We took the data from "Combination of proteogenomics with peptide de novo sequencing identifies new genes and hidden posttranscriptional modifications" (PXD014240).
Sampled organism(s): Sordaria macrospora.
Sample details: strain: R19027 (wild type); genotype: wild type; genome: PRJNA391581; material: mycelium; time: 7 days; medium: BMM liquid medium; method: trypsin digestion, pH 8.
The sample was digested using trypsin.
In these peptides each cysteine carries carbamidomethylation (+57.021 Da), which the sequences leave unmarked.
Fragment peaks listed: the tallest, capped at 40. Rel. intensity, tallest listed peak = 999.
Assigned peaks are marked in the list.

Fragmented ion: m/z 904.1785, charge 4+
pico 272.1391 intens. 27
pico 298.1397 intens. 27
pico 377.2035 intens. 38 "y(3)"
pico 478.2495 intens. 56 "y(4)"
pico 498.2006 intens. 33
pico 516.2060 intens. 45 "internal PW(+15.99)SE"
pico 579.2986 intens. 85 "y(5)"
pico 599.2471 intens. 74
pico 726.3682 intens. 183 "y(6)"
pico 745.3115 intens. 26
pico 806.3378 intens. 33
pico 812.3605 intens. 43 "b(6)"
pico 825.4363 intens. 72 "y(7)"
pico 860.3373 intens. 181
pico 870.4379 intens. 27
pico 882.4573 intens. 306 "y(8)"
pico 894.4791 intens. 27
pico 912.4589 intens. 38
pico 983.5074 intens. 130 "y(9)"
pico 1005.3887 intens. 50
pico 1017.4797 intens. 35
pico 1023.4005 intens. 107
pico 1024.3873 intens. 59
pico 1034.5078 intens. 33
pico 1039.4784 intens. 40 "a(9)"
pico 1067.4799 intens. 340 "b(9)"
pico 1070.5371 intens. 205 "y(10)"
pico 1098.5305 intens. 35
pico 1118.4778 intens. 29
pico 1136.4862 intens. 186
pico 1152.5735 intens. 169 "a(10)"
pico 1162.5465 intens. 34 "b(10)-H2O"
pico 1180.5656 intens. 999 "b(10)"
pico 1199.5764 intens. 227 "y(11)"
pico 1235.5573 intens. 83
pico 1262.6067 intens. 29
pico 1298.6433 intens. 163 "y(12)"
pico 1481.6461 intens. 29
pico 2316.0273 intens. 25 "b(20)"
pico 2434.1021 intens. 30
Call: FYTERDPSAIPW(+15.99)SETGADYIVESTGVFTTTEK
P(correct): 0.35
Precursor neutral mass: 3612.685 Da